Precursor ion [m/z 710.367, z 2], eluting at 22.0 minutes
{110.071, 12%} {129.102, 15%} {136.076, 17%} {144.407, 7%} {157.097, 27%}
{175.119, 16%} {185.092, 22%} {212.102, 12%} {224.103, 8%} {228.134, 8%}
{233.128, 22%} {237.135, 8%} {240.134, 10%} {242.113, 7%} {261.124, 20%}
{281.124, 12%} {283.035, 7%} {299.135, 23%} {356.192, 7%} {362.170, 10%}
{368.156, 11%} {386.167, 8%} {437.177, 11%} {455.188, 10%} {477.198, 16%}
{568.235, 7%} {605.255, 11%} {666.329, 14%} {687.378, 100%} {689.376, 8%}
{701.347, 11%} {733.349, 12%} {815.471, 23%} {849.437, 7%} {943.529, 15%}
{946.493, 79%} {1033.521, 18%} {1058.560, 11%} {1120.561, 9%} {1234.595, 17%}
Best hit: PYTDQKPGTSGLR, 99%
Monoisotopic mass: 1418.7154 Da | Matched intensity: 41% | Cleavages seen: 6 of 12 | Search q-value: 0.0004 | Organism: Sparus aurata | Stretches of unproven order: P1-Y2, P7-L12
Ions assigned:
{110.071, 12%} [none] {129.102, 15%} [none] {136.076, 17%} [Y immonium] {144.407, 7%} [none] {157.097, 27%} [none]
{175.119, 16%} [y1] {185.092, 22%} [none] {212.102, 12%} [none] {224.103, 8%} [none] {228.134, 8%} [none]
{233.128, 22%} [a2] {237.135, 8%} [none] {240.134, 10%} [none] {242.113, 7%} [none] {261.124, 20%} [b2]
{281.124, 12%} [none] {283.035, 7%} [none] {299.135, 23%} [none] {356.192, 7%} [none] {362.170, 10%} [b3]
{368.156, 11%} [none] {386.167, 8%} [none] {437.177, 11%} [none] {455.188, 10%} [none] {477.198, 16%} [b4]
{568.235, 7%} [none] {605.255, 11%} [b5] {666.329, 14%} [none] {687.378, 100%} [y7] {689.376, 8%} [none]
{701.347, 11%} [none] {733.349, 12%} [b6] {815.471, 23%} [y8] {849.437, 7%} [none] {943.529, 15%} [y9]
{946.493, 79%} [none] {1033.521, 18%} [none] {1058.560, 11%} [y10] {1120.561, 9%} [none] {1234.595, 17%} [none]

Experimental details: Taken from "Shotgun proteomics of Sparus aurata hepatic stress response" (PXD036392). The sample was taken from Sparus aurata. Recorded for this sample: material: liver; trial: net handling; time: 45 days. Proteins were cut into peptides with trypsin. Source instrument: Q Exactive.